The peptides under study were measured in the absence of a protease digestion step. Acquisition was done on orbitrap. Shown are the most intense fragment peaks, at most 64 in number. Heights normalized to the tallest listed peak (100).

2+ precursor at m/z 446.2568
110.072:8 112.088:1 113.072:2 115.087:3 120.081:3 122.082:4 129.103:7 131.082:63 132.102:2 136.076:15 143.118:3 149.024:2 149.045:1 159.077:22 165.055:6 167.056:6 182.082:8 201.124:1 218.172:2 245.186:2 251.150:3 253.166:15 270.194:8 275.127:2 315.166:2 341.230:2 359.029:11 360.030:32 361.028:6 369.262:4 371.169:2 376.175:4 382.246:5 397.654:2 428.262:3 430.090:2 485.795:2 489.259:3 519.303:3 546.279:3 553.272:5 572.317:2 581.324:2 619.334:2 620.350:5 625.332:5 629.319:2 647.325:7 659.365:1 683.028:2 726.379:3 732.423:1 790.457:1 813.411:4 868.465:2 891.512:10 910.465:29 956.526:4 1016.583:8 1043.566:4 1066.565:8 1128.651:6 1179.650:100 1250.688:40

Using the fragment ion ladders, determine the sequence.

The uncharged mass of the precursor at m/z 446.2568 (2+) is 890.499 Da.

y series from the C-terminal end, starting value H2O + H+ (19.018):
y1 132.102: +113.084 = L/I
y2 245.186: +113.084 = L/I
y3 382.246: +137.060 = H
y4 519.303: +137.057 = H
y5 620.350: +101.047 = T
y7 790.457: +170.107 = a gap consistent with A + V, or G + L/I
Remaining mass between the last y ion and MH+: 101.05 = T

In the b series, reading runs from the N-terminus and begins at a proton (1.007):
b2 159.077: +158.070 = a gap consistent with A + S, or G + T
b 647.325: +488.248 = a gap (residues unknown)
Last b -> MH+ - H2O (whole peptide): 226.17 = a gap consistent with L/I + L/I

Given the precursor mass, the b ion at 159.077 and the y ion at 790.457 break bonds that are 57.02 apart: G
Given the precursor mass, the b ion at 159.077 and the y ion at 620.350 break bonds that are 113.09 apart: L/I

The peptide that matches is TGLTHHIL, with a calculated mass of 890.497 Da. These steps cannot tell L from I.

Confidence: secure, 99%
Assigned peaks:
131.082 → a2
159.077 → b2
110.072 → imm(H)
647.325 → b6
620.350 → y5
382.246 → y3
376.175 → THH internal
489.259 → LTHH internal
519.303 → y4
629.319 → b6-H2O
245.186 → y2
619.334 → a6
315.166 → b6-H2O 2+
132.102 → y1
790.457 → y7
Likely interfering peptide: SALRPSTSRSLY, charge 3, m/z 446.58; its peaks: y1 182.082, b4 428.262, y5 625.332, y6 726.379, y7 813.411, y8 910.465, b9 956.526, b10 1043.566, y9 1066.565, y10 1179.650, y11 1250.688